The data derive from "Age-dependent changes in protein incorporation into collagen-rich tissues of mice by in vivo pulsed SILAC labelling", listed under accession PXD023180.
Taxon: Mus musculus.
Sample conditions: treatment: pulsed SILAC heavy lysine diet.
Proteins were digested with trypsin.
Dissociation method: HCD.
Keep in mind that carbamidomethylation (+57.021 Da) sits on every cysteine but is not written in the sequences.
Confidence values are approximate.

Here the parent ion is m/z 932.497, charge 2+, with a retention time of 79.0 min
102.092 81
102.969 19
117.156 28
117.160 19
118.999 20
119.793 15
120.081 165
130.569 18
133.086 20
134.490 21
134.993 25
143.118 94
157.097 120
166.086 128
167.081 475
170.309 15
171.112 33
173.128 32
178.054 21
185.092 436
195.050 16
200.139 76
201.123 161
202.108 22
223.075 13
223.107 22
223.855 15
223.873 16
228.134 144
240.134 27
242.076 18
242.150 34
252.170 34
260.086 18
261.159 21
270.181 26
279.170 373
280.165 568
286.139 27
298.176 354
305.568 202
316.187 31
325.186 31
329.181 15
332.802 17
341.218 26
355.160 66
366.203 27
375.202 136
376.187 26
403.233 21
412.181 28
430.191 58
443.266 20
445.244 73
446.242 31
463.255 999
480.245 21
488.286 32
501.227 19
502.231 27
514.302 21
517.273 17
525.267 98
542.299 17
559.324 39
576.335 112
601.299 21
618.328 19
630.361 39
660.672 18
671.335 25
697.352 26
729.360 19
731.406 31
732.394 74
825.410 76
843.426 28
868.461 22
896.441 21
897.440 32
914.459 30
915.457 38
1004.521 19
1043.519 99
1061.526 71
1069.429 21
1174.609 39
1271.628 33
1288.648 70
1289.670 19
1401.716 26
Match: GLDGSLQTAAFLNLPSLF
Posterior probability: 0.99
Chemical formula: C86H134N20O26
Explained intensity: 80%
Backbone bonds with an ion: 13 of 17
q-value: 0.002
Species: Mus musculus
Measured neutral mass: 1862.979 Da
Residues whose order the peaks leave open: G1-L2, G4-S5, L6-Q7, T8-A9
Assignments: {"y4": 463.255, "internal LPS-H2O": 280.165, "internal PS-H2O": 167.081, "internal PS": 185.092, "y2": 279.170, "internal LPS": 298.176, "Imm-F": 120.081, "internal SL": 201.123, "internal LN": 228.134, "internal FLN": 375.202, "y1": 166.086, "internal PS-CO": 157.097, "y5": 576.335, "b11-H2O": 1043.519, "b6-H2O": 525.267, "a2": 143.118, "internal LN-CO": 200.139, "b9-H2O": 825.410, "y4-H2O": 445.244, "b11": 1061.526, "b13": 1288.648, "b5": 430.191, "b12": 1174.609, "internal LQ": 242.150, "b2": 171.112, "b13-NH3": 1271.628, "internal SL-CO": 173.128, "internal FLNL": 488.286, "b10-NH3": 897.440, "internal NLP": 325.186, "internal AFLN": 446.242, "b10": 914.459, "b9": 843.426, "b5-H2O": 412.181, "y3": 366.203, "b3": 286.139, "b14": 1401.716, "internal LNL": 341.218, "b7": 671.335, "y2-H2O": 261.159, "b10-H2O": 896.441, "internal AAFL": 403.233, "b13 13C": 1289.670, "internal DGS-H2O": 242.076, "internal DGS": 260.086, "internal SLQ": 329.181}